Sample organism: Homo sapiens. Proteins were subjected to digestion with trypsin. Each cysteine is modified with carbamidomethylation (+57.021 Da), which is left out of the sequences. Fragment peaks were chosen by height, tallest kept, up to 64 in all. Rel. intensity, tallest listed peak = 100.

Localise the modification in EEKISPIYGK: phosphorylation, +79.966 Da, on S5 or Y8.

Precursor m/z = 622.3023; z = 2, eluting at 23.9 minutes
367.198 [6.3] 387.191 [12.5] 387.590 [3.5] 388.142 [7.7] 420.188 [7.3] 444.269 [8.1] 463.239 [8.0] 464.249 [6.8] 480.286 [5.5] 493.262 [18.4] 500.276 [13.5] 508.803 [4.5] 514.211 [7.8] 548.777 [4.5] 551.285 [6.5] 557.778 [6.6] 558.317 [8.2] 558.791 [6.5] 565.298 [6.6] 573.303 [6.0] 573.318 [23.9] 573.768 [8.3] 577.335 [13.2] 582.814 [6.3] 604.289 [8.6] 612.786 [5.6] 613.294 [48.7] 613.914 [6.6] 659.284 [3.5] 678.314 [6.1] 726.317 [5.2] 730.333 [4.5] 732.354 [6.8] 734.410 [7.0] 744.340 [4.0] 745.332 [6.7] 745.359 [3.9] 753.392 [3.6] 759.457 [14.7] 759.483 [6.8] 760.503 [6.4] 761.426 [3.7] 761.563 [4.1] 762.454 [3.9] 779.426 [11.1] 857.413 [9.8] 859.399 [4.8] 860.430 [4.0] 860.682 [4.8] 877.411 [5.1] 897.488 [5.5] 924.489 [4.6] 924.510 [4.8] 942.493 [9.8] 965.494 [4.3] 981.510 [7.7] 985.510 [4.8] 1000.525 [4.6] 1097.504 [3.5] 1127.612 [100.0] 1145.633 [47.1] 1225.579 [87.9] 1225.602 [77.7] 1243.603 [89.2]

When tested against y(3) at 367.198, y(4) at 480.286 and y(5) at 577.335, the placement at S5 holds and the placement at Y8 does not. The modification is placed on S5, which gives EEKIS(ph)PIYGK.

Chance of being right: 0.99
Matched peaks: 367.20 is y(3), 480.29 is y(4), 577.34 is y(5), 744.34 is y(6), 857.41 is y(7), 985.51 is y(8), 493.26 is y(8) 2+, 557.78 is y(9) 2+, 387.19 is b(3), 500.28 is b(4), 877.41 is b(7), 1097.50 is b(9), 726.32 is y(6)-H2O, 759.46 is y(7)-H3PO4, 444.27 is y(8)-H3PO4 2+, 508.80 is y(9)-H3PO4 2+, 548.78 is y(9)-H2O 2+, 779.43 is b(7)-H3PO4, 859.40 is b(7)-H2O, 942.49 is b(8)-H3PO4, 573.32 is precursor-H3PO4 2+, 613.29 is precursor-H2O 2+, 1243.60 is precursor